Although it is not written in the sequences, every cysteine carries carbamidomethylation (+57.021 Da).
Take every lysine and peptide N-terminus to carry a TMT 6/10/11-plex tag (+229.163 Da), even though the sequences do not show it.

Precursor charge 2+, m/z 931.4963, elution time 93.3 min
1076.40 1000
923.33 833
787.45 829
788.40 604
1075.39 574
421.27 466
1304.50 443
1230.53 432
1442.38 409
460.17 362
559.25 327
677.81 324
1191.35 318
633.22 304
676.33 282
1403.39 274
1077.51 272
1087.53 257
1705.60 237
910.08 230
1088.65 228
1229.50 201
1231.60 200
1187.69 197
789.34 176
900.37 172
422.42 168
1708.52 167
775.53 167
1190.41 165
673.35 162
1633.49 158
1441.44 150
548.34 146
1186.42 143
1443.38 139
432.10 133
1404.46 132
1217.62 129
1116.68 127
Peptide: TEVIDNTLNPDFVR
Estimated probability: 90%
Calculated mass: 1860.9784 Da
Cleavages seen: 6 of 13
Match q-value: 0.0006
Measured neutral mass: 1860.978 Da
Marked peaks: {"421.27": "y3", "633.22": "y5", "1075.39": "y9", "1190.41": "y10", "460.17": "b2", "559.25": "b3", "787.45": "b5", "1229.50": "b9", "1441.44": "b11", "432.10": "a2", "1087.53": "a8", "923.33": "precursor-NH3^2", "422.42": "y3 isotope"}

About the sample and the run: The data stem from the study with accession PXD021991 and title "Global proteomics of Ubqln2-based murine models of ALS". The study's record names Homo sapiens and Mus musculus. Urea lysis, reduction/alkylation, methanol-chloroform precipitation, LysC/trypsin digestion, TMT10-plex labelling, basic-pH reversed-phase fractionation (12 fractions), nanoLC C18 with SPS-MS3 on an Orbitrap Fusion. The sample: material: hippocampus; tmt channels: Ubqln2 knockout and wild type littermates mixed; method: TMT10-plex SPS-MS3, Orbitrap Fusion; fraction: 2. Protease: trypsin. Fragmentation by CID. MS2 resolution: low (0.5 m/z tolerance).